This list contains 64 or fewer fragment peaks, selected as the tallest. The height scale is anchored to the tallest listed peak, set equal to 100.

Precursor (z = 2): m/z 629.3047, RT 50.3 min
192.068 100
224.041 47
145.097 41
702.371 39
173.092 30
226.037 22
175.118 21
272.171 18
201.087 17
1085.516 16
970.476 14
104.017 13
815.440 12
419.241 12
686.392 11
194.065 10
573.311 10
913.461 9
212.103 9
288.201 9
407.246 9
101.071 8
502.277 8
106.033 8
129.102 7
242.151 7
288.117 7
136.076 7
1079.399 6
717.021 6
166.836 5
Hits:
#1 TADGPNPWMLR, confident, 99%
Modifications: none; Mass error: -1.9 ppm; Bond coverage: 7 of 10; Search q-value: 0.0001; Protein match: U3 small nucleolar RNA-associated protein 14 homolog A (Utp14a, Q640M1); Location: 366-376
Fragment ions:
| m/z | ion |
|---|---|
| 145.097 | a2 |
| 702.371 | y5 |
| 173.092 | b2 |
| 175.118 | y1 |
| 1085.516 | y9 |
| 970.476 | y8 |
| 419.241 | y3 |
| 913.461 | y7 |
| 288.201 | y2 |
| 288.117 | b3 |

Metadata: Sample origin: Mus musculus. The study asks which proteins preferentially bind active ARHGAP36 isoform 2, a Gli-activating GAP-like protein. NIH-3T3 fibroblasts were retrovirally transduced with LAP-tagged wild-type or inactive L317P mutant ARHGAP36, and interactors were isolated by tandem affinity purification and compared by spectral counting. Sample conditions: strain: NIH-3T3; material: fibroblast cells; treatment: retroviral transduction of ARHGAP36-LAP; time: 24 hours after transduction; medium: DMEM with 10% calf serum; extract: LAP tandem affinity purification (anti-GFP and S-protein beads), on-bead digest. Peptides were produced with trypsin as the protease.